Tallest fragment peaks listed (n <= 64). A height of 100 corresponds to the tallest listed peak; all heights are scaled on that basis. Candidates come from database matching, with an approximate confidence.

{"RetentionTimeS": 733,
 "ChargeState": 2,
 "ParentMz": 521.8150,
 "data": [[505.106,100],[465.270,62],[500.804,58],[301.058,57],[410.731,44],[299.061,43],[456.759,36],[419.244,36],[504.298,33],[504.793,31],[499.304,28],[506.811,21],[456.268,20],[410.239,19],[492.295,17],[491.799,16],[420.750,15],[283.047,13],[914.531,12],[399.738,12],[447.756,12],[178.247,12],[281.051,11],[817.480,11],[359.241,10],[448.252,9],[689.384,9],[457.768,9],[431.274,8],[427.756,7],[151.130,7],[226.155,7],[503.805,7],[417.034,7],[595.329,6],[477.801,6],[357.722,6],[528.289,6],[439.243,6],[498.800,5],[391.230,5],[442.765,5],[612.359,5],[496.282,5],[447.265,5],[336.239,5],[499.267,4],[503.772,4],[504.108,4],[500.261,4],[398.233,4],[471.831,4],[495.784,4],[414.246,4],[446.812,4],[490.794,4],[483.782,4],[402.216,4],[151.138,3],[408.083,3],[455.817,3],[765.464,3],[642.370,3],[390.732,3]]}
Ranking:
1. KPKDKSNLL, 45%
2. KPKATKEQL, 15%
3. anything else, 40%
The evidence is split between these peptides.
Observed mass: 1041.615 Da
Interpreted peaks for the leading candidate:
689.384	y6
817.480	y7
914.531	y8
457.768	y8^2
226.155	b2
456.268	b8^2
336.239	b3-H2O
447.265	b8-H2O^2
447.756	b8-NH3^2

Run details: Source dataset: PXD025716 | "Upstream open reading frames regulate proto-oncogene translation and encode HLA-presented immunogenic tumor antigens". The sample comes from Homo sapiens. Recorded for this sample: material: CD34-enriched hematopoietic progenitor cells from mobilized blood; clinical group: benign (no hematological malignancy); extract: HLA class I peptides (W6/32 immunoaffinity); method: nano-LC-MS/MS, Orbitrap Fusion Lumos, CID, positive. No protease was added before measurement. Acquired with CID fragmentation.